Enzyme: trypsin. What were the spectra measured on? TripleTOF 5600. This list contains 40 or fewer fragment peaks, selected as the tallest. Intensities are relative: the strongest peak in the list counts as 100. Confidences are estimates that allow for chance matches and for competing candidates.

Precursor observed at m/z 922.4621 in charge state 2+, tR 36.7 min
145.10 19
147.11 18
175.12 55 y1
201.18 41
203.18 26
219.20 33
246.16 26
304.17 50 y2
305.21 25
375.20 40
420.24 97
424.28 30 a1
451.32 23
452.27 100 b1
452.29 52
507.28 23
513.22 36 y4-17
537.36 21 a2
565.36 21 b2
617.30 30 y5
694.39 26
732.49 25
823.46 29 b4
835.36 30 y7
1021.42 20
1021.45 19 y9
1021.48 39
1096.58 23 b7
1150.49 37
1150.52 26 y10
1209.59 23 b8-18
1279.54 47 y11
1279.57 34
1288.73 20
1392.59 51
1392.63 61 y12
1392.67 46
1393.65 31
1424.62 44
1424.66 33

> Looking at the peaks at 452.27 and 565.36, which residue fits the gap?
Spacing 113.09 -> leucine or isoleucine (L/I), residue mass 113.08.

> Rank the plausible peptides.
[iTRAQ8plex]-FLEESVSMSPEER
How sure: 99%

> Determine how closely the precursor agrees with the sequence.
The calculated value is m/z 922.4561, and the resulting error is +6.5 ppm.

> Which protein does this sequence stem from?
Ubiquitin carboxyl-terminal hydrolase (UCHL3, A0ABI7VZW3), residues 122 to 134.